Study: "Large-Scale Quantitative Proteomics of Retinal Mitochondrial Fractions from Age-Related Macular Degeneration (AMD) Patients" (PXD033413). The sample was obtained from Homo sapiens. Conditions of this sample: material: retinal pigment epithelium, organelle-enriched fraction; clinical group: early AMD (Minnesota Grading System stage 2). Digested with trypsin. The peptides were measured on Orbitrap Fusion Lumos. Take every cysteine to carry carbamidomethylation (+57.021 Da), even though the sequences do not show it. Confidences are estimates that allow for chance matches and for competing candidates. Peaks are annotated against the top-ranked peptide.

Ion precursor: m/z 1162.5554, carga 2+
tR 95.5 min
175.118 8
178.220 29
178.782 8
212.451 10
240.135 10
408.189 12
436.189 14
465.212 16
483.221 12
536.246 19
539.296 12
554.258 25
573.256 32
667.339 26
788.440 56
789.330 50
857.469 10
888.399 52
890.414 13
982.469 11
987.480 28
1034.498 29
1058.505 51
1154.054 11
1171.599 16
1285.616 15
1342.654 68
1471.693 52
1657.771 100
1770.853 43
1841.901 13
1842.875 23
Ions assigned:
1657.771  y14
1342.654  y12
1471.693  y13
888.399  y7
1058.505  y9
789.330  y6
1770.853  y15
573.256  y4
987.480  y8
667.339  b8
554.258  b7
536.246  b7-H2O
465.212  b6-H2O
1171.599  y10
1285.616  y11
436.189  y3
1841.901  y16
483.221  b6
539.296  int. PAALW
982.469  b10
1154.054  precursor-NH3++
240.135  int. PAA
175.118  y1
Putative IDs: {"GAEGPAALWEGNLAVVSEHCTR": "very strong, 99%"}
PTMs: only the fixed ones
Monoisotopic mass: 2323.1015 Da
Backbone bonds with an ion: 14 of 21
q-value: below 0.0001
From protein: Retinal guanylyl cyclase 1 (GUCY2D, Q02846)
Protein's organism: Homo sapiens
Observed mass: 2323.096 Da
Order taken from the database: G1-A6, S17-E18, C20-T21